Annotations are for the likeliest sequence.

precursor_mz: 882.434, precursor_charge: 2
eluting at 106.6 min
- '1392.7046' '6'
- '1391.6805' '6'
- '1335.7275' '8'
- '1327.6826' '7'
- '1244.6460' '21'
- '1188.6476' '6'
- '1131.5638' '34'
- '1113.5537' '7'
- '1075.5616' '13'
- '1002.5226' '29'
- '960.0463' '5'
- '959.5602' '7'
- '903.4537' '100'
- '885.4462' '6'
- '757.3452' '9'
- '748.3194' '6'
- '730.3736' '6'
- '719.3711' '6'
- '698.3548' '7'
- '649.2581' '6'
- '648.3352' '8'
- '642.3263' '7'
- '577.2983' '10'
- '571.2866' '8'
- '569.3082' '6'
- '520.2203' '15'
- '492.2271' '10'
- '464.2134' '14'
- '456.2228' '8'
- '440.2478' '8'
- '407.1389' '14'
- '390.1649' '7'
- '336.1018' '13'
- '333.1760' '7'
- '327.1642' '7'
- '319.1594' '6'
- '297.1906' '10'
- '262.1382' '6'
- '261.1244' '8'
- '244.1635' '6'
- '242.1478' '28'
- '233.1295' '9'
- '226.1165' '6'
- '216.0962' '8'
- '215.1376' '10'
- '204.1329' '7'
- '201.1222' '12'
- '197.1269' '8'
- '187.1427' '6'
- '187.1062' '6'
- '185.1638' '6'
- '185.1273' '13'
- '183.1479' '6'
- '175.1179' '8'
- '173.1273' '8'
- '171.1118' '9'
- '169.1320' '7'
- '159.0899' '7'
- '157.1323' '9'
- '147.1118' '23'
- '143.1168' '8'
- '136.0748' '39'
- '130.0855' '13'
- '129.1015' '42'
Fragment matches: 147.1118 y1, 262.1382 y2, 333.1760 y3, 464.2134 y4, 577.2983 y5, 648.3352 y6, 719.3711 y7, 903.4537 y9, 1002.5226 y10, 1131.5638 y11, 1244.6460 y12, 1391.6805 y13, 185.1273 b2, 242.1478 b3, 520.2203 b5, 129.1015 y1-18, 130.0855 y1-17, 885.4462 y9-18, 1113.5537 y11-18, 1327.6826 y13-64, 456.2228 b5-64, 569.3082 b6-64, 157.1323 a2, 492.2271 a5, 169.1320 int. VP-28, 197.1269 int. VP, 233.1295 int. M(+15.99)I-28, 261.1244 int. M(+15.99)I, 327.1642 int. PSAA, 336.1018 int. GMM(+15.99), 390.1649 int. M(+15.99)IE, 407.1389 int. AGMM(+15.99), 440.2478 int. PSAAI, 571.2866 int. PSAAIM
Peptide: IAGMM(+15.99)IEVPSAAIMADK 85%
Modifications: oxidation on M5
Monoisotopic mass: 1762.8668 Da
Order taken from the database: I1-A2, P9-S10

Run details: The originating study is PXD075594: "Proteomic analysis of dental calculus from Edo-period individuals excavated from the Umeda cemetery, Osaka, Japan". Experimental condition: organism: Homo sapiens; material: dental calculus (archaeological). Digested with trypsin. Instrument: Q Exactive Plus (fragmentation by HCD).